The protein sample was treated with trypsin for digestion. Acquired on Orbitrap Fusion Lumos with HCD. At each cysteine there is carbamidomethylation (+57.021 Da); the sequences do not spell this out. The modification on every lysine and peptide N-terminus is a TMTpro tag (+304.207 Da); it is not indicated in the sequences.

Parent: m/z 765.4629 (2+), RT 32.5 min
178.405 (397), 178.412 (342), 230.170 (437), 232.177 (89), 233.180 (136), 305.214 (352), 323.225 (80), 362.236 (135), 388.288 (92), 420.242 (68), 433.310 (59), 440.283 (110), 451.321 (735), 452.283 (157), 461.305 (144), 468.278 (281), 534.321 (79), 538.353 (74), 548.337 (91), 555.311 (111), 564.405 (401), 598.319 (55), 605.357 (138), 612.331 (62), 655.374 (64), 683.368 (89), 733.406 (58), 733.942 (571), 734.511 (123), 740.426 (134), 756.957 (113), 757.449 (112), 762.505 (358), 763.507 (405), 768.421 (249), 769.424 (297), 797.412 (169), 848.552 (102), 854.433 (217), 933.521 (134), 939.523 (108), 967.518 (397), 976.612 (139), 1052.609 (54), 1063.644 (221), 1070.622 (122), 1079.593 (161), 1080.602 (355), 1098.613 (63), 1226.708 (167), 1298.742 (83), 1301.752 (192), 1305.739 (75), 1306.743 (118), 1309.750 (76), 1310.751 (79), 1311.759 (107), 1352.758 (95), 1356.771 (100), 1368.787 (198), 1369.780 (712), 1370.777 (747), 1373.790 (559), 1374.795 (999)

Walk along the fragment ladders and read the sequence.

The precursor ion at m/z 765.4629 carries charge 2+, so its neutral mass is 1528.911 Da.

y series from the C-terminal end, starting value H2O + H+ (19.018):
y1 451.321: +432.303 = K(+304.21)
y2 564.405: +113.084 = L/I
y4 762.505: +198.100 = a gap that may be P + T (this step gives no order)
The last y ion falls 767.41 short of MH+, which corresponds to a gap (residues unknown)

With a proton (1.007) as the starting point, the b ladder from the N-terminus reads:
b1 362.236: +361.229 = G with the terminal +304.21
b2 461.305: +99.069 = V
b3 548.337: +87.032 = S
b4 605.357: +57.020 = G
b5 768.421: +163.064 = Y

That gives GVSGY<198.100>LK; these steps do not settle the rest. Mass does not tell L from I, so L stands for either.

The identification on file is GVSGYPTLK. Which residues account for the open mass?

PT accounts for the 198.100 gap (calc. 198.100).
Its calculated mass is 1528.911 Da, and the precursor gives 1528.911.

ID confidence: 0.99
Fragment matches: 305.214: cleaved tag; 362.236: b1+; 433.310: a2+; 451.321: y1+; 461.305: b2+; 548.337: b3+; 564.405: y2+; 605.357: b4+; 740.426: a5+; 756.957: p-NH3++; 762.505: y4+; 768.421: b5+